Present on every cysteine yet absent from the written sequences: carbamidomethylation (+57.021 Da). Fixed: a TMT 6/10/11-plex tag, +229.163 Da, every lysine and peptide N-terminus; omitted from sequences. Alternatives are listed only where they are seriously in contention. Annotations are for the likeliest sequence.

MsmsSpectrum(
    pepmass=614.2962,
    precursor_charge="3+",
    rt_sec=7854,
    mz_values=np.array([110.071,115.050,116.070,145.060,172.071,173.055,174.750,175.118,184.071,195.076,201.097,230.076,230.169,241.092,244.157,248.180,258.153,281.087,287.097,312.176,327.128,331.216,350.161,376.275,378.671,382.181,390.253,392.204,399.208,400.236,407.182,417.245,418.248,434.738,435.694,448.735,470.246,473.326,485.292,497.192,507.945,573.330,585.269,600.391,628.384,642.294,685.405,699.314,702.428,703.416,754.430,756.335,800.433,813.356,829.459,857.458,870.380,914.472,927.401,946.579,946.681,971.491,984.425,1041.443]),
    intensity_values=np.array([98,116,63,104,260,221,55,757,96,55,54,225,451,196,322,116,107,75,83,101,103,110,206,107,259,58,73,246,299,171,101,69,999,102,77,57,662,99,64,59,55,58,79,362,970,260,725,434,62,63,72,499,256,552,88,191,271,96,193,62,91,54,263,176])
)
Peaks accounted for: y1 at 175.12; y2 at 312.18; y3 at 399.21; y4 at 470.25; y5 at 585.27; y6 at 642.29; y7 at 699.31; y7(2+) at 350.16; y8 at 756.34; y8(2+) at 378.67; y9 at 813.36; y9(2+) at 407.18; y10 at 870.38; y10(2+) at 435.69; y11 at 927.40; y12 at 984.43; y13 at 1041.44; b1 at 331.22; b2 at 418.25; b4 at 628.38; b5 at 685.41; b6 at 800.43; b7 at 857.46; b8 at 914.47; b9 at 971.49; y3-17 at 382.18; b2-18 at 400.24; a2 at 390.25; a4 at 600.39; a7 at 829.46; GG internal at 115.05; GN[+0.9840]-28 internal at 145.06; GGG internal at 172.07; GN[+0.9840] internal at 173.06; GN[+0.9840]G internal at 230.08; GN[+0.9840]GG internal at 287.10; imm. H at 110.07; tag ion at 230.17
Best candidate: TSPLGN[+0.9840]GGGGGGGGDASHR
Estimated confidence: 0.99
Calculated monoisotopic mass: 1839.8663 Da; Mass error: +0.3 ppm; Share of listed intensity explained: 81%; Bonds covered: 17 of 18; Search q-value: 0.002; Source protein: Nephrocystin 3-like N-terminal domain-containing protein (CHLRE_04g222000v5, A0A2K3DUD7); Taxon: Chlamydomonas reinhardtii; Observed mass: 1839.867 Da; Order not shown by the fragments: P3-L4

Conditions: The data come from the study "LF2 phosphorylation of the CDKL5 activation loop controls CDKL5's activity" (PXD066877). In terms of species, the sample is from Chlamydomonas reinhardtii. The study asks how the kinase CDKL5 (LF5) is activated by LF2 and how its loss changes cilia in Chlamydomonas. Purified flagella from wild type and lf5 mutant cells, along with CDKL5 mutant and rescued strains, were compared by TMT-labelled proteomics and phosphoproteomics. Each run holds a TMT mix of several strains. Digestion enzyme: trypsin. Fragment ions were generated by HCD.